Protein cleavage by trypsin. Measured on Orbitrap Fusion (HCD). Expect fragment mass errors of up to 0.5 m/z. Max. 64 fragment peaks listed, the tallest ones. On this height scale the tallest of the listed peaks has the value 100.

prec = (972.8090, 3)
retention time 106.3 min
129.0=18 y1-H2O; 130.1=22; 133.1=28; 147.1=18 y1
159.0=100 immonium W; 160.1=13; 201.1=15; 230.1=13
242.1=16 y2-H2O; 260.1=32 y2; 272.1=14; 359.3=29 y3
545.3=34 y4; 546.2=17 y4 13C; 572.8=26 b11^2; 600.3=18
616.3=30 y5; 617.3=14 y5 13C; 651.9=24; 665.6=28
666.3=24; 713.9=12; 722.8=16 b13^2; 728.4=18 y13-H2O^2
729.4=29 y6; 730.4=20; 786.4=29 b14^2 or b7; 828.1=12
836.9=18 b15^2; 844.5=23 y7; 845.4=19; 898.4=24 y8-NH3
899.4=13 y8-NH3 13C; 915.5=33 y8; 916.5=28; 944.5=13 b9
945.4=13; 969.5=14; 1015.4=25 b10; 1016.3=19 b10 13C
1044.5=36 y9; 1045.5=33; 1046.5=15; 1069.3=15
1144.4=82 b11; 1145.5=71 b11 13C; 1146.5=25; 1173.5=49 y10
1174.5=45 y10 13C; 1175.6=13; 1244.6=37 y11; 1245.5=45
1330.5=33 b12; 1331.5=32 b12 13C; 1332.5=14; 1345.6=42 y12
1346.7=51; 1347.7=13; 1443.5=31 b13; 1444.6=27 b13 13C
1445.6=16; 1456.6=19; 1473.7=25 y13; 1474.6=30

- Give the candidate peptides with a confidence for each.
  MDPTRGQSAAEWLQTAEEADIAWVLK - 99%

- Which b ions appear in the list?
  b9, b10, b11, b12, b13 and b15.

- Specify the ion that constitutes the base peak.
  m/z 159.0 is labelled immonium W, which refers to the immonium ion of tryptophan.

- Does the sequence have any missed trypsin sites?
  Yes; the enzyme missed 1, after R5.

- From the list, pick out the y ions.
  y1, y2, y3, y4, y5, y6, y7, y8, y9, y10, y11, y12 and y13.